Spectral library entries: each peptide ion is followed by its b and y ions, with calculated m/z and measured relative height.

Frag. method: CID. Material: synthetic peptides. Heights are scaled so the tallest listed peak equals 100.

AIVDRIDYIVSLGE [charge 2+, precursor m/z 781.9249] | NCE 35
318.166	7	y3
405.198	34	y4
504.266	26	y5
530.295	5	b9(2+)
555.325	3	b5
579.830	8	b10(2+)
617.350	19	y6
623.346	14	b11(2+)
640.330	1	y11(2+)
668.409	8	b6
679.888	9	b12(2+)
689.864	3	y12(2+)
708.398	21	b13(2+)
746.406	2	y13(2+)
895.441	2	y8
946.499	31	b8
1008.525	1	y9
1059.583	58	b9
1158.652	100	b10
1245.684	13	b11
1358.768	3	b12

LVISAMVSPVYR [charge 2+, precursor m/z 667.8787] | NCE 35
213.160	5	b2
326.244	5	b3
338.182	3	y2
413.276	3	b4
484.313	19	b5
534.303	53	y4
561.802	21	y10(2+)
611.337	4	y11(2+)
615.353	25	b6
621.336	100	y5
714.422	40	b7
720.404	45	y6
801.454	24	b8
851.444	51	y7
922.482	14	y8
997.575	2	b10
1009.514	21	y9
1122.598	12	y10
1160.638	2	b11

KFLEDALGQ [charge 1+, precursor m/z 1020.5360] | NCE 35
389.255	3	b3
518.297	6	b4
632.289	3	y6
633.324	26	b5
704.361	20	b6
745.373	5	y7
817.445	100	b7
874.467	54	b8
892.441	9	y8

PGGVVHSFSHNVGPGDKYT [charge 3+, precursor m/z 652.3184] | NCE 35
212.103	4	b3
274.153	7	b6(2+)
283.129	28	y2
311.171	14	b4
317.669	11	b7(2+)
340.666	5	y6(2+)
391.203	5	b8(2+)
410.240	14	b5
411.224	13	y3
418.711	4	y8(2+)
434.719	11	b9(2+)
475.733	5	y9(2+)
503.249	17	b10(2+)
526.251	8	y4
544.262	17	y10(2+)
547.299	17	b6
560.270	74	b11(2+)
583.272	28	y5
587.778	25	y11(2+)
609.804	100	b12(2+)
634.331	96	b7
638.315	74	b13(2+)
661.312	1	y12(2+)
680.325	20	y6
686.841	8	b14(2+)
704.828	17	y13(2+)
715.352	13	b15(2+)
737.346	59	y7
772.866	70	b16(2+)
781.399	14	b8
822.892	49	y15(2+)
836.415	62	y8
868.431	16	b9
872.426	28	y16(2+)
900.937	20	y17(2+)
918.445	46	b18(2+)
929.448	54	y18(2+)
950.458	12	y9
1005.490	4	b10
1087.517	9	y10
1119.533	1	b11
1174.549	3	y11
1218.601	5	b12
1275.623	3	b13
1321.617	1	y12
1408.649	1	y13

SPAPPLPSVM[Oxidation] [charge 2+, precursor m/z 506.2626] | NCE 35
166.053	14	y1
185.092	2	b2
256.129	4	b3
265.122	4	y2
352.154	2	y3
353.182	2	b4
449.206	93	y4
450.235	20	b5
562.291	3	y5
563.319	100	b6
659.343	2	y6
660.372	3	b7
747.404	5	b8
756.396	6	y7
827.433	1	y8
846.472	31	b9